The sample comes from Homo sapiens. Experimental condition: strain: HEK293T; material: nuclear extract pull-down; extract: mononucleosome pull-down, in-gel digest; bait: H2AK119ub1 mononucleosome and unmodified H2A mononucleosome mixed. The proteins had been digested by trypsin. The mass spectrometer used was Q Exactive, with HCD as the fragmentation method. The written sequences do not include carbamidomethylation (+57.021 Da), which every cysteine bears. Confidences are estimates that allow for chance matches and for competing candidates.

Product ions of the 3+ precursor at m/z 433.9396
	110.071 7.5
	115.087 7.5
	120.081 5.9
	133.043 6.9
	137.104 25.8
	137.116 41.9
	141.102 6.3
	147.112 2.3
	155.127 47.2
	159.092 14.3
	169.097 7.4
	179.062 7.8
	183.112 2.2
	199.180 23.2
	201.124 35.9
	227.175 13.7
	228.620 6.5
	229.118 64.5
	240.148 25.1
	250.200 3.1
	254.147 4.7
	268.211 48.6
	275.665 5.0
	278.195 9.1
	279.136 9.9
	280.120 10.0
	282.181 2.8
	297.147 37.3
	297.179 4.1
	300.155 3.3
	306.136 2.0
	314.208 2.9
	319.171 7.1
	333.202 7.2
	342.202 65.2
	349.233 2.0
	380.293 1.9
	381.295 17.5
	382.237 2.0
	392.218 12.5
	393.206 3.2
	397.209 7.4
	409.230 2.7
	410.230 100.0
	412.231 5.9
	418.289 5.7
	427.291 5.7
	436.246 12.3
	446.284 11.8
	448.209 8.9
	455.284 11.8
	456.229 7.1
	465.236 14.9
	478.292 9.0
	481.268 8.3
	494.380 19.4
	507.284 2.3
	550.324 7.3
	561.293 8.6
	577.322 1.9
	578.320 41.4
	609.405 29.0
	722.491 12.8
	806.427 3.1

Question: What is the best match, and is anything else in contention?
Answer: CK[Label:13C(6)15N(2)]IPALDLLIK[Label:13C(6)15N(2)] (very high)

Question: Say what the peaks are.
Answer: 133.043 a1, 137.116 y1-18, 141.102 int PA-28, 155.127 y1, 169.097 int PA, 199.180 int LL-28, 201.124 int LD-28, 227.175 int LL, 229.118 int LD, 250.200 y2-18, 254.147 b4^2+, 268.211 y2, 279.136 b2-18, 280.120 b2-17, 282.181 int IPA, 297.147 b2, 300.155 int ALD, 342.202 int LDL, 381.295 y3, 382.237 a3, 392.218 b3-18, 393.206 b3-17, 397.209 int PALD, 410.230 b3, 418.289 int K[Label:13C(6)15N(2)]IPA, 455.284 int LDLL, 494.380 y4, 507.284 b4, 550.324 a5, 561.293 b5-17, 578.320 b5, 609.405 y5, 722.491 y6, 806.427 b7

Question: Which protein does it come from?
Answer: DNA-dependent protein kinase catalytic subunit (PRKDC, P78527), residues 123 to 133.

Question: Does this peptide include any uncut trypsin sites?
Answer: No, none.

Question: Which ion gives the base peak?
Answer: At m/z 410.230: b3, corresponding to the first 3 residues (CKI), charge 1+.